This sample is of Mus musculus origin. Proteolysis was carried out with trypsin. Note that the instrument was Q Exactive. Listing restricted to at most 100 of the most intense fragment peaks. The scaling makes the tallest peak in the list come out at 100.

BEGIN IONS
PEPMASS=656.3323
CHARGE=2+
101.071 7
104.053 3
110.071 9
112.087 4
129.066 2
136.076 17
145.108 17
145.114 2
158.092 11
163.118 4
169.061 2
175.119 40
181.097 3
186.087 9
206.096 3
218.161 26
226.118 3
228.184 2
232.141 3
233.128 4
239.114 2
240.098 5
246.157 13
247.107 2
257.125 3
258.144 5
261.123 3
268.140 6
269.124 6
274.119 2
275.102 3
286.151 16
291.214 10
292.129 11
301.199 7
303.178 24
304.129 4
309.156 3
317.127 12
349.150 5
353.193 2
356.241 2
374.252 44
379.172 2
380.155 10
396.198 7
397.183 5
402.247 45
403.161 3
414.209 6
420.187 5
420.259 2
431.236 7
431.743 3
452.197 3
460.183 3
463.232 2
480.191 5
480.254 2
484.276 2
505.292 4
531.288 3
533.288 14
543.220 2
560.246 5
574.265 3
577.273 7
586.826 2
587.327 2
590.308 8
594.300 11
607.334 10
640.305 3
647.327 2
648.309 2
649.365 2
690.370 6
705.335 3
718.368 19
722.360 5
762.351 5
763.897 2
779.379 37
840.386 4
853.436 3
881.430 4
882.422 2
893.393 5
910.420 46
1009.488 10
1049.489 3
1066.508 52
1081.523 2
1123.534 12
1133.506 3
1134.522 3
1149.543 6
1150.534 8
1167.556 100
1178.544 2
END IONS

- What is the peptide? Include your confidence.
  [+144.1021]-TGVMGQYQQR
Probability correct: 0.99
Competing matches: none

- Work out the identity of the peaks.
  {"immonium Q": 101.07, "immonium M": 104.05, "immonium R-NH3": 112.09, "immonium Y": 136.08, "whole tag": 145.11, "y(1)-NH3": 158.09, "y(1)": 175.12, "internal GQ": 186.09, "a(1)": 218.16, "b(1)": 246.16, "internal QQ": 257.13, "y(2)-NH3": 286.15, "internal QY": 292.13, "b(2)": 303.18, "internal MGQ": 317.13, "internal GQY": 349.15, "a(3)": 374.25, "b(3)": 402.25, "y(3)-NH3": 414.21, "internal QYQ": 420.19, "y(3)": 431.24, "internal MGQY": 480.19, "a(4)": 505.29, "b(4)": 533.29, "y(4)-NH3": 577.27, "b(5)": 590.31, "y(4)": 594.30, "p-H2O++": 647.33, "a(6)": 690.37, "y(5)-NH3": 705.34, "b(6)": 718.37, "y(5)": 722.36, "y(6)-NH3": 762.35, "y(6)": 779.38, "a(7)": 853.44, "b(7)": 881.43, "y(7)-NH3": 893.39, "y(7)": 910.42, "b(8)": 1009.49, "y(9)-NH3": 1049.49, "y(9)": 1066.51}

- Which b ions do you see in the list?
  b1, b2, b3, b4, b5, b6, b7 and b8.

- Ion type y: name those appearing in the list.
  y1, y3, y4, y5, y6, y7 and y9.

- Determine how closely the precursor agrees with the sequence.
  Computed m/z 656.3334, giving -1.7 ppm error.

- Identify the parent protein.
  Predicted gene, 50092 (Gm50092, A0A3Q4EGK1), residues 136 to 145.